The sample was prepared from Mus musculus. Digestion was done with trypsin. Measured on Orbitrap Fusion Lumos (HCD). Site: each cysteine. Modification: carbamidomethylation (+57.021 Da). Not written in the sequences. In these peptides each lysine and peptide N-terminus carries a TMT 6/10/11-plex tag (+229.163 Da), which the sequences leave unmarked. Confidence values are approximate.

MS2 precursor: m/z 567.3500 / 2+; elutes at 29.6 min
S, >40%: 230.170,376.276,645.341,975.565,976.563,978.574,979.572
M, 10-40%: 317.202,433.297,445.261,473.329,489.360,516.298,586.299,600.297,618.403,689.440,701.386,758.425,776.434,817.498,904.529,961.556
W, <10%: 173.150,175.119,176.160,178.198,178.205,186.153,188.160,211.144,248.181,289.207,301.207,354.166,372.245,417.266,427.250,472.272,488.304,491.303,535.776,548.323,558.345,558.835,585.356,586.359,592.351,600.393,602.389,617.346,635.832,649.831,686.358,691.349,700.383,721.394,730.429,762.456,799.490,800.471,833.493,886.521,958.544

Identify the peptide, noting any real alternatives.
* AASGEIK (95%)

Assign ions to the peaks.
230.170 [tag ion], 301.207 [b1], 372.245 [b2], 376.276 [y1], 488.304 [a4], 489.360 [y2], 516.298 [b4], 558.345 [parent-H2O++], 558.835 [parent-NH3++], 600.393 [y3-H2O], 617.346 [a5], 618.403 [y3], 645.341 [b5], 730.429 [a6], 758.425 [b6], 762.456 [y5], 833.493 [y6]

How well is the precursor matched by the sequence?
Referenced to the computed m/z of 567.3502, the error is -0.3 ppm.

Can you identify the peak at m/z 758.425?
The peak at m/z 758.425 is assigned to b6, which represents the first 6 residues (AASGEI), charge 1+.

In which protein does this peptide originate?
Isopentenyl-diphosphate Delta-isomerase 1 (Idi1, P58044), residues 186 to 192.

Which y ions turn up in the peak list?
y1, y2, y3, y5 and y6.